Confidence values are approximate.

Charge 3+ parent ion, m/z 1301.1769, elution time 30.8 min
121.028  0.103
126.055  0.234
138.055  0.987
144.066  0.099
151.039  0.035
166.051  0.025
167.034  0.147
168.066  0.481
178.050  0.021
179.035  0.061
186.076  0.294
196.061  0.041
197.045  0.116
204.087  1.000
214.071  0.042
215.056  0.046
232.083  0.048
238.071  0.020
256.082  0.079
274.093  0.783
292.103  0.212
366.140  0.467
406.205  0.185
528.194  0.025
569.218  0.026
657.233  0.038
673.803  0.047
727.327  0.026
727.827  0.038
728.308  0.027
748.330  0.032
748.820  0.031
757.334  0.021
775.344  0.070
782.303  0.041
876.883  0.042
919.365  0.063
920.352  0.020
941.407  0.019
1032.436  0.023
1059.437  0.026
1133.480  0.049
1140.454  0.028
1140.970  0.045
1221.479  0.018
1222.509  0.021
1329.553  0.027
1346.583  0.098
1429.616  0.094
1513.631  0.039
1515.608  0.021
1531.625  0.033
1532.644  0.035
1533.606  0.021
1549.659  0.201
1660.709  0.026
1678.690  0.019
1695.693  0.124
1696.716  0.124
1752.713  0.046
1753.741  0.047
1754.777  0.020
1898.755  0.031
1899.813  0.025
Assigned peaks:
- 406.21: y4
- 782.30: y7 +C(+57.02)TD
- 919.37: y8 +H
- 1032.44: y9 +L
- 1133.48: y10 +T
- 941.41: b8
- 138.06: ox HexNAc fragment
- 144.07: ox HexNAc fragment
- 168.07: ox HexNAc-2H2O
- 186.08: ox HexNAc-H2O
- 204.09: ox HexNAc
- 274.09: ox NeuAc-H2O
- 292.10: ox NeuAc
- 366.14: ox HexHexNAc
- 528.19: ox Hex2HexNAc
- 657.23: ox HexHexNAcNeuAc
- 673.80: Y0++
- 775.34: Y1++
- 876.88: Y2++
Candidates, best first:
  NVTLHC(+57.02)TDGSSR with an N-glycan of about 2555 Da, composition not settled - 0.90

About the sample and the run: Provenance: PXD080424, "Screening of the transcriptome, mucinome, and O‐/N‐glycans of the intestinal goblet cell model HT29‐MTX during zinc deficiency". This sample is of Homo sapiens origin. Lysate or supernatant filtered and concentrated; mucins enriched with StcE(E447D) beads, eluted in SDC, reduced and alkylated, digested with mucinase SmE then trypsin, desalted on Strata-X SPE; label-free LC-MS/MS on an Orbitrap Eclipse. The proteins had been digested by trypsin. Fragmentation by HCD; spectra measured on Orbitrap Eclipse.